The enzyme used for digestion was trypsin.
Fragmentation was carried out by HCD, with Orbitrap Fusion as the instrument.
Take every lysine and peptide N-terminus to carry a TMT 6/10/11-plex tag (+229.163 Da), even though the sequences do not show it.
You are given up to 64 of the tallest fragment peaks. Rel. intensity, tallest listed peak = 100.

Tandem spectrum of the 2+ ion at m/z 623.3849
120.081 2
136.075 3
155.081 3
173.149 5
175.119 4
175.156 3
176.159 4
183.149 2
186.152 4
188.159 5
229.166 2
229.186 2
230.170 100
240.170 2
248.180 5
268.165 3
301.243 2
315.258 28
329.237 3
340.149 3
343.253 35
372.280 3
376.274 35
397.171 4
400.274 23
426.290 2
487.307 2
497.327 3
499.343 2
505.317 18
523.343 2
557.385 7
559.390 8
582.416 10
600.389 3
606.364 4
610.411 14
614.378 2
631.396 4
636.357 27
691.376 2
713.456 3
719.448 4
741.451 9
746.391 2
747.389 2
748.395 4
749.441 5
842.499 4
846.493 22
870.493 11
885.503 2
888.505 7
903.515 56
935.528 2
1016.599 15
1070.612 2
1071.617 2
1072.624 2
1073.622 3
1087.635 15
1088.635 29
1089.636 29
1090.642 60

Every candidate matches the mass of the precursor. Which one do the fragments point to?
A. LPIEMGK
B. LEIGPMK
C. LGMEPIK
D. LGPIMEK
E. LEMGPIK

The peptide is LGPIMEK (D). How many b and y ions does each candidate match? 4 for A, 4 for B, 6 for C, 12 for D and 4 for E.

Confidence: confident, 99%
Ions assigned:
376.274 y1
505.317 y2
636.357 y3
749.441 y4
846.493 y5
903.515 y6
343.253 b1
400.274 b2
497.327 b3
610.411 b4
741.451 b5
870.493 b6
487.307 y2-H2O
885.503 y6-H2O
315.258 a1
372.280 a2
582.416 a4
713.456 a5
842.499 a6
614.378 p-H2O^2
155.081 int(GP)
268.165 int(GPI)
230.170 intact tag